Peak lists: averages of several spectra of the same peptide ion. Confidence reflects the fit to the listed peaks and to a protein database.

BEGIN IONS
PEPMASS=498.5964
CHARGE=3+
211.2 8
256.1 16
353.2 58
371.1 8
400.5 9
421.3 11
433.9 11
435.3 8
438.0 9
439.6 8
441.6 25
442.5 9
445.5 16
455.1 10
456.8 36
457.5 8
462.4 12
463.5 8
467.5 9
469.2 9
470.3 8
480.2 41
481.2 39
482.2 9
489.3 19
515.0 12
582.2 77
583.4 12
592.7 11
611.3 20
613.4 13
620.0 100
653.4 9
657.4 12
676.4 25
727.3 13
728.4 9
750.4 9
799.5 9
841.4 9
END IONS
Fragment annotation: 435.3 (y4) | 582.2 (y5) | 653.4 (y6) | 441.6 (y8 2+) | 515.0 (y9 2+) | 620.0 (y11 2+) | 676.4 (y12 2+) | 256.1 (b3) | 353.2 (b4) | 613.4 (b6) | 727.3 (b7) | 841.4 (b8) | 421.3 (b8 2+) | 456.8 (b9 2+)
Call: AALPLFNNAFNSSK
Confidence in the match: 99%
Mods: none; Elemental formula: C68H104N18O20; Cleavages seen: 9 of 13; Protein match: Thioredoxin domain-containing protein C21C3.12c (SPBC21C3.12c, Q9P7L1); Protein's organism: Schizosaccharomyces pombe; Residues the ladder does not order: N11-K14

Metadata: This one is from Schizosaccharomyces pombe. Fragmentation = CID. Expect fragment mass errors of up to 0.5 m/z.